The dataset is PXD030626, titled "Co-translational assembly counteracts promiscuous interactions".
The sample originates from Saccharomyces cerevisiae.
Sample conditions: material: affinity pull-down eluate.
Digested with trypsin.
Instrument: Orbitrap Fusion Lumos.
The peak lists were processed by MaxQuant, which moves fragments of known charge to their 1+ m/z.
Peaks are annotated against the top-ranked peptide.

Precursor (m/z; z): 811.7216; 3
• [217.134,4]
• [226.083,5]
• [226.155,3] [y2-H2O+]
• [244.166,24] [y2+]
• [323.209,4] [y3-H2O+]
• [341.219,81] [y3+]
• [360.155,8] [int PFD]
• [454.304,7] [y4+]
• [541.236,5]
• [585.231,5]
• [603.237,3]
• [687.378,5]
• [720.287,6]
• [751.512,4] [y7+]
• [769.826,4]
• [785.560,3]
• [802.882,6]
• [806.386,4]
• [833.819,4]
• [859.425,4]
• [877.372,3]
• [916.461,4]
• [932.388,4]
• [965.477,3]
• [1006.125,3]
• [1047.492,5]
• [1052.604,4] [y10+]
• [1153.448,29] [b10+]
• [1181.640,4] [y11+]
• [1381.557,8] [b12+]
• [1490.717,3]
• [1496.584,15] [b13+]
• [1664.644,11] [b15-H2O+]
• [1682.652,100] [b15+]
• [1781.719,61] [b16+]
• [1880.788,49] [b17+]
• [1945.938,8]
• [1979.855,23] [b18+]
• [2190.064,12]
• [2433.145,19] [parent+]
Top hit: S[+79.9663]NPFDLLGNDVEDADVVVLPPK
Certainty: 75%
Not ruled out: something unlisted, 25%
Precursor neutral mass: 2432.143 Da